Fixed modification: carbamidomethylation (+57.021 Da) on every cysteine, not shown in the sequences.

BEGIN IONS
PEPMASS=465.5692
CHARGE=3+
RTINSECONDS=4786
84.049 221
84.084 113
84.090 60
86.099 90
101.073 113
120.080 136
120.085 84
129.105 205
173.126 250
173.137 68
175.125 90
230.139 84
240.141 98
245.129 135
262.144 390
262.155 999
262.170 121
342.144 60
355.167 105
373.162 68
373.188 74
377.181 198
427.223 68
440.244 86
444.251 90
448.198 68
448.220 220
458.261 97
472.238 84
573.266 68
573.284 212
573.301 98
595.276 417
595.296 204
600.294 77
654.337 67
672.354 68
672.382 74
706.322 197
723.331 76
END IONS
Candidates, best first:
* SIKEDVQFADSR: very strong, 99%
Modifications: none; Calculated mass: 1393.6838 Da; Mass error: +1.4 ppm; Bond coverage: 8 of 11; Precursor neutral mass: 1393.686 Da; Residues whose order the peaks leave open: I2-E4, S11-R12
Identified fragments: imm(L/I) = 86.10; imm(F) = 120.08; a2 = 173.13; y2-NH3 = 245.13; y2 = 262.16; y3 = 377.18; b4-H2O = 440.24; y4 = 448.22; b4 = 458.26; KEDV internal = 472.24; b5 = 573.28; y5 = 595.28; y11++ = 654.34; b6 = 672.35; y6-NH3 = 706.32; y6 = 723.33

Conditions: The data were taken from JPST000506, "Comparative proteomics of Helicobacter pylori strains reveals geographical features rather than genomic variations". Sample conditions: organism: Helicobacter pylori. Proteins were subjected to digestion with trypsin.